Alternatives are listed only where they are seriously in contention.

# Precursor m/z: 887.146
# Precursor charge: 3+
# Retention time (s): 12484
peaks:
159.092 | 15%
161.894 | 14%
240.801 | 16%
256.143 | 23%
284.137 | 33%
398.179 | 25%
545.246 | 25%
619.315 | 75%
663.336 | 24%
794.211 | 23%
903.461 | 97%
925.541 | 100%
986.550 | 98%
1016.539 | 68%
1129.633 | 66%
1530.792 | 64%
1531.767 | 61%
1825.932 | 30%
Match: HEPVGVVGQIIPWNFPLLMQAWK (high)
Modifications: none
Chemical formula: C128H191N31O29S
Explained intensity: 71%
Cleavages seen: 6 of 22
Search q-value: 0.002
Measured neutral mass: 2658.416 Da
Order taken from the database: H1-V6, V7-Q9, P12-F15, P16-L18, M19-K23
Fragment matches: immonium W at 159.092 | internal PW-CO at 256.143 | internal PW at 284.137 | internal PWN at 398.179 | internal PWNF at 545.246 | b6+ at 619.315 | y5+ at 663.336 | b9+ at 903.461 | y8+ at 986.550 | b10+ at 1016.539 | b11+ at 1129.633 | y12+ at 1530.792

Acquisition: Sample conditions: organism: Trichodesmium; material: colonies of mixed morphology; setting: open ocean surface, subtropical Atlantic; extract: SDS protein extract, tryptic digest. Protein cleavage by trypsin. Mass spectrometer: Q Exactive HF.